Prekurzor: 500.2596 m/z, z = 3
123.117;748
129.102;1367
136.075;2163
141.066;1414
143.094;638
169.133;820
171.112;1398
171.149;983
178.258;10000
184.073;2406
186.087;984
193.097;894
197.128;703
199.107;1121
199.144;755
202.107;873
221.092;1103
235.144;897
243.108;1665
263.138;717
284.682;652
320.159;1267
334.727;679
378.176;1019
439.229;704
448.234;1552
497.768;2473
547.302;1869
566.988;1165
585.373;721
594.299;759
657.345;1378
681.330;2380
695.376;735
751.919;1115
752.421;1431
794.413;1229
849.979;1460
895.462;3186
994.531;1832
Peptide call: GGAGYVVTISHTIHS (prob. 0.99)
Calculated monoisotopic mass: 1497.7576 Da
Precursor mass error: -0.4 ppm
Explained intensity: 40%
Cleavages seen: 8 of 14
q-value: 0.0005
Taxon: Homo sapiens
Order not shown by the fragments: G1-A3, H11-S15
Fragment annotation:
123.117;748 <?>
129.102;1367 <?>
136.075;2163 <Imm-Y>
141.066;1414 <?>
143.094;638 <?>
169.133;820 <?>
171.112;1398 <?>
171.149;983 <?>
178.258;10000 <?>
184.073;2406 <?>
186.087;984 <b3>
193.097;894 <?>
197.128;703 <?>
199.107;1121 <?>
199.144;755 <?>
202.107;873 <?>
221.092;1103 <?>
235.144;897 <?>
243.108;1665 <b4>
263.138;717 <?>
284.682;652 <?>
320.159;1267 <internal GYV>
334.727;679 <?>
378.176;1019 <?>
439.229;704 <y4-18>
448.234;1552 <y8^2>
497.768;2473 <y9^2>
547.302;1869 <y10^2>
566.988;1165 <?>
585.373;721 <?>
594.299;759 <y5>
657.345;1378 <y12^2>
681.330;2380 <y6>
695.376;735 <?>
751.919;1115 <?>
752.421;1431 <?>
794.413;1229 <y7>
849.979;1460 <?>
895.462;3186 <y8>
994.531;1832 <y9>

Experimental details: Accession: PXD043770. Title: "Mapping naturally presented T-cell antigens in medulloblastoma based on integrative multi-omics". The sample originates from Homo sapiens. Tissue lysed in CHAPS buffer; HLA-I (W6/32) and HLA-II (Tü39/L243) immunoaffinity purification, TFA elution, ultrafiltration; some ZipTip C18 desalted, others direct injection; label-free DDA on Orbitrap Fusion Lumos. Conditions of this sample: material: brain tumor tissue; clinical group: medulloblastoma; extract: HLA class II immunoprecipitation (Tü39 and L243). The peptides went into the measurement without being digested by a protease. The measurements used Orbitrap Fusion Lumos as the mass spectrometer and HCD for fragmentation.